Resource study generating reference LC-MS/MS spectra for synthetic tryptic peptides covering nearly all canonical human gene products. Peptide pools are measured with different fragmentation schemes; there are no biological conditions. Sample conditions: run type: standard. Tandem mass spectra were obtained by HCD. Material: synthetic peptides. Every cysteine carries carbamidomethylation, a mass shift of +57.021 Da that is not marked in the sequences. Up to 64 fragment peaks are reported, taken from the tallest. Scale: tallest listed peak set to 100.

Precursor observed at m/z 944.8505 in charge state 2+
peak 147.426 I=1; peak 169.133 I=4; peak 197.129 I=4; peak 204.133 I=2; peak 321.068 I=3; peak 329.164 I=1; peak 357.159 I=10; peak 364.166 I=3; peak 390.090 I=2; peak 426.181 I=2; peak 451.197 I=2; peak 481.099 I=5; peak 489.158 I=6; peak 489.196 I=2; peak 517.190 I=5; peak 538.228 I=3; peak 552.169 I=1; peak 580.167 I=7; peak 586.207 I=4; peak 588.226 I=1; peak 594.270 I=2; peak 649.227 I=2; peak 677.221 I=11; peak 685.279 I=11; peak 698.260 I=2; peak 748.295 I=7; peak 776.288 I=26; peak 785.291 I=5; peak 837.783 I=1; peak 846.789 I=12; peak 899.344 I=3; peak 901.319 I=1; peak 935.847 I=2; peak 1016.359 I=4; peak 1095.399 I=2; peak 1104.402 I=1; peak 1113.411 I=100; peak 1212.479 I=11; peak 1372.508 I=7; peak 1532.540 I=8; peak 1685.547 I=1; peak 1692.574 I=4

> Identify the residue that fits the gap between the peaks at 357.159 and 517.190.
Taking the difference yields 160.031, in agreement with cysteine (C) with carbamidomethylation, residue mass 160.031.

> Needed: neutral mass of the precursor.
A neutral mass of 1887.686 Da follows from (m/z − 1.00728) × 2.

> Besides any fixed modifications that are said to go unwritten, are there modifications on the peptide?
Negative.

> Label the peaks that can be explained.
y2 204.133, y3 364.166, y4 451.197, y5 538.228, y6 698.260, y7 785.291, y9 1016.359, y10 1113.411, y11 1212.479, y12 1372.508, y13 1532.540, y14 1692.574, y14++ 846.789, b2 197.129, b3 357.159, b4 517.190, b5 677.221, b6 776.288, b9 1104.402, y10-H2O 1095.399, y14-H2O++ 837.783, a2 169.133, a3 329.164, a4 489.196, a5 649.227, a6 748.295, parent-H2O++ 935.847, int(CC) 321.068, int(CCC) 481.099, int(VCCC) 580.167

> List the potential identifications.
* PVCCCVPACSCSSCGK 99%

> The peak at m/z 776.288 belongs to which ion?
Identity of m/z 776.288: b6 - the first 6 residues (PVCCCV), charge 1+.

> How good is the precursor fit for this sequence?
Referenced to the computed m/z of 944.8505, the error is 0.0 ppm.

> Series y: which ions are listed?
y2, y3, y4, y5, y6, y7, y9, y10, y11, y12, y13 and y14.

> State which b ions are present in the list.
b2, b3, b4, b5, b6 and b9.